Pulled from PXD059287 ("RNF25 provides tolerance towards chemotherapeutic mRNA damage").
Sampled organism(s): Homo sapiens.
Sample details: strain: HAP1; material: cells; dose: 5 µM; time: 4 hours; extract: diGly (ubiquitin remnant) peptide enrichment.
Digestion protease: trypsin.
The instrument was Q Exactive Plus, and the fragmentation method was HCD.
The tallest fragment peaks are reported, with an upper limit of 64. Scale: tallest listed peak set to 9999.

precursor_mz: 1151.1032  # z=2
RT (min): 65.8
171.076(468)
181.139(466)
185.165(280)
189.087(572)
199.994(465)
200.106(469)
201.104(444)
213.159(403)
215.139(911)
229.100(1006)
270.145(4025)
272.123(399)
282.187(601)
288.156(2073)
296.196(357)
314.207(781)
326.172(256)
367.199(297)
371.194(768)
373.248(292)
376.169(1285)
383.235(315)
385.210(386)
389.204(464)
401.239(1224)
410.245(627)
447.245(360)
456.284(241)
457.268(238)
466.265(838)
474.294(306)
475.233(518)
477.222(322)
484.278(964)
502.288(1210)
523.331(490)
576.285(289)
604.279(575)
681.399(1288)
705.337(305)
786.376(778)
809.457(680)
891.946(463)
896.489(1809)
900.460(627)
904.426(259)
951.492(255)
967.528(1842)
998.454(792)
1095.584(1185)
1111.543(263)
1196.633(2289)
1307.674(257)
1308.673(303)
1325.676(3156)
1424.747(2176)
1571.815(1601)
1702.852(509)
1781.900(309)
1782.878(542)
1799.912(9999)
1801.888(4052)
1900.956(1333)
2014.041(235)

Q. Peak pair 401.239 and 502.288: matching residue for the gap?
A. The peaks are 101.049 apart, matching threonine (T) with residue mass 101.048.

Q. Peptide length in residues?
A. 21 residues in total.

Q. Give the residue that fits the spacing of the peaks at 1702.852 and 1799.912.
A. A residue mass of 97.053, that of proline (P), matches the observed gap of 97.060.

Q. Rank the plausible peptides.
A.
1) STVLTPMFVETQASQGTLQTR[+6.0201]: 99%

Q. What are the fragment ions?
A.
mz,ion
181.139,y1
282.187,y2
410.245,y3
523.331,y4
681.399,y6
809.457,y7
896.489,y8
967.528,y9
1095.584,y10
1196.633,y11
1325.676,y12
1424.747,y13
1571.815,y14
1702.852,y15
1799.912,y16
900.460,y16^2
1900.956,y17
2014.041,y18
189.087,b2
288.156,b3
401.239,b4
502.288,b5
1307.674,y12-H2O
1781.900,y16-H2O
1782.878,y16-NH3
891.946,y16-NH3^2
171.076,b2-H2O
270.145,b3-H2O
484.278,b5-H2O
474.294,a5
185.165,VL-CO internal
201.104,PM-CO internal
213.159,VL internal
215.139,LT internal
229.100,PM internal
296.196,TVL-H2O internal
314.207,TVL internal
376.169,PMF internal
604.279,PMFVE internal
1308.673,y12-H2O isotope

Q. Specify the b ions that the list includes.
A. b2, b3, b4 and b5.

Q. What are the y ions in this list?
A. y1, y2, y3, y4, y6, y7, y8, y9, y10, y11, y12, y13, y14, y15, y16, y17 and y18.